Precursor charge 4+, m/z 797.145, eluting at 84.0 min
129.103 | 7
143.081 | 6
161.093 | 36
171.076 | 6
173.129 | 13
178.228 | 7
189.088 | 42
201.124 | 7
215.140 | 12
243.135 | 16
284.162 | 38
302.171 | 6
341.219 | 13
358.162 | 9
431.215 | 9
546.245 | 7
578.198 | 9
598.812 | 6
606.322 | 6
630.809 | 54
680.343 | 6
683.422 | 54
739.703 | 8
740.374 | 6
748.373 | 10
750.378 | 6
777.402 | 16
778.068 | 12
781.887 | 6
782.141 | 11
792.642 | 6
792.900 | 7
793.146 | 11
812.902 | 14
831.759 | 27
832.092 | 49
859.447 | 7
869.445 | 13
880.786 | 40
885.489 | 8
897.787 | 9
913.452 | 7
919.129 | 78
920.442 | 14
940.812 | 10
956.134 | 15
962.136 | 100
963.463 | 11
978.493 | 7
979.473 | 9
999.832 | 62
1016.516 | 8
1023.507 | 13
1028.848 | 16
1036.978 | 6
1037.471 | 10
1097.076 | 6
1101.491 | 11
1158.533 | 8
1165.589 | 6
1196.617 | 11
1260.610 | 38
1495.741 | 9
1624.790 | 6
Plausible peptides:
* TSLEDFYLDEERTVKVPM(+15.99)MSDPQAVLR | fair, 70%
* TSLEDFYLDEERTVKVPMM(+15.99)SDPQAVLR | speculative, 30%
Too few site-determining ions to place the modification firmly.
Source protein: Pigment epithelium-derived factor (SERPINF1, Q95121)
Organism: Bos taurus
Neutral mass: 3184.551 Da
Marked peaks for the leading candidate:
a2: 161.093
b2-18: 171.076
internal SL-28: 173.129
b2: 189.088
internal SL: 201.124
internal LE-28: 215.140
internal LE: 243.135
b3-18: 284.162
b3: 302.171
internal LED: 358.162
b4: 431.215
b5: 546.245
internal PM(+15.99)MSD: 578.198
y11-64(2+): 598.812
y11(2+): 630.809
y12(2+): 680.343
y6: 683.422
y19(3+): 739.703
y20(3+): 777.402
precursor-18(4+): 792.642
precursor-17(4+): 792.900
precursor-17(4+) iso1: 793.146
y21(3+): 831.759
y21(3+) iso1: 832.092
y22(3+): 880.786
y8: 885.489
y23(3+): 919.129
y24(3+): 962.136
b16(2+): 963.463
y17-17(2+): 978.493
y25(3+): 999.832
y9: 1016.516
y26(3+): 1028.848
y20(2+): 1165.589
y11-64: 1196.617
y11: 1260.610

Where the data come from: The specimen is from Mus musculus. Experimental condition: strain: MIN6; material: small extracellular vesicles from beta cells; treatment: pro-inflammatory cytokines. Digest: trypsin. Tandem mass spectra were obtained on Orbitrap Fusion Lumos by means of HCD fragmentation.